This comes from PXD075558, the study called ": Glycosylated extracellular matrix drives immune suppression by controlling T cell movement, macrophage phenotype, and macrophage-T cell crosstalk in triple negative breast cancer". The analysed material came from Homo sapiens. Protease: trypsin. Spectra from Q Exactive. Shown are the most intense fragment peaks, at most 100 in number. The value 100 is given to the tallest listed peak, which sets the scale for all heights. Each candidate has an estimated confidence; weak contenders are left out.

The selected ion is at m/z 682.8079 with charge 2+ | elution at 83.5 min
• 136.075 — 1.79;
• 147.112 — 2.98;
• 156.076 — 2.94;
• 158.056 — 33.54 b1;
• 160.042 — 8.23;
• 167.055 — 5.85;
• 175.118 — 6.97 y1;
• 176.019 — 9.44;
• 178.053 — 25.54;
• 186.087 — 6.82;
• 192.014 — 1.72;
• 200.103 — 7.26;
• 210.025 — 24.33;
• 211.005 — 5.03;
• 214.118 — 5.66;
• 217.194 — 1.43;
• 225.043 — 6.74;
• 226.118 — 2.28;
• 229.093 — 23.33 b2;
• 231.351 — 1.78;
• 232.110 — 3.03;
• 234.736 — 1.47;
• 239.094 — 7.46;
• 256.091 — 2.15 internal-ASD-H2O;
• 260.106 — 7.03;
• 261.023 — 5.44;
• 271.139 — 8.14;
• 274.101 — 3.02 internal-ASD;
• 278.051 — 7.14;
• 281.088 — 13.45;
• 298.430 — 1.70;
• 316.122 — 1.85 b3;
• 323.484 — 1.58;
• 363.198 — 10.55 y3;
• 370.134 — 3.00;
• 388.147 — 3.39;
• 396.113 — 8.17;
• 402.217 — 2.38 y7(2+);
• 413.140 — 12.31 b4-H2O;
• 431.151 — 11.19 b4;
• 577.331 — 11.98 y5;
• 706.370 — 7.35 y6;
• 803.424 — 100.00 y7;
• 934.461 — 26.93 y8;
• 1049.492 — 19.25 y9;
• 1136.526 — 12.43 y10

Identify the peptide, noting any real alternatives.
(+43.01)-NASDMPETITSR [good]

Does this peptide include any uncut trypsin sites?
It has none.

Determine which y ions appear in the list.
y1, y3, y5, y6, y7, y8, y9 and y10.

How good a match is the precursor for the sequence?
Calculation gives m/z 682.8092, hence an error of -1.9 ppm.